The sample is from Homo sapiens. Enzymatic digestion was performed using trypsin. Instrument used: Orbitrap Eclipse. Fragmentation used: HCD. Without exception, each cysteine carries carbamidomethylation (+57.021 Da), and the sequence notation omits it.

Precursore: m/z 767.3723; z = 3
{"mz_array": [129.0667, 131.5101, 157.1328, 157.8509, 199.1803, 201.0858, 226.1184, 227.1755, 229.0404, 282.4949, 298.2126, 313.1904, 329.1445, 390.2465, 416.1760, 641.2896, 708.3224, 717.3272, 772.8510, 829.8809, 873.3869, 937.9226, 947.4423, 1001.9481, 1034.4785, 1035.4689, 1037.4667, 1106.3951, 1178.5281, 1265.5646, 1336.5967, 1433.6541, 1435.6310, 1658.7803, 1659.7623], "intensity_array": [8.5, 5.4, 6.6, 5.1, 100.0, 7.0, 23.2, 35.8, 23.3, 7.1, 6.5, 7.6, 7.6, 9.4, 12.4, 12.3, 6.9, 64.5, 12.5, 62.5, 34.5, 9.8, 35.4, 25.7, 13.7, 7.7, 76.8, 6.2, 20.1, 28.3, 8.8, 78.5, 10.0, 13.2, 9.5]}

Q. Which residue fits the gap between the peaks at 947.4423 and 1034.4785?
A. They sit 87.0362 apart, and that matches serine (S) (residue mass 87.0320).

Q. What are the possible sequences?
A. LIAGAESPQPASGSSPSEEDRSK, 0.99

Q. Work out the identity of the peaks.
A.
- 390.25: y3
- 947.44: y8
- 1034.48: y9
- 1178.53: y11
- 1265.56: y12
- 1336.60: y13
- 1433.65: y14
- 717.33: y14(2+)
- 1658.78: y16
- 829.88: y16(2+)
- 873.39: y17(2+)
- 937.92: y18(2+)
- 1001.95: y20(2+)
- 1037.47: y21(2+)
- 227.18: b2
- 298.21: b3
- 708.32: y14-18(2+)
- 772.85: y15-17(2+)
- 199.18: a2
- 129.07: int. AG
- 201.09: int. AE
- 226.12: int. PQ
- 329.14: int. AGAE

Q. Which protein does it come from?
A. Protein kinase C epsilon type (PRKCE, Q02156), residues 323 to 345.

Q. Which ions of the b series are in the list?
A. b2 and b3.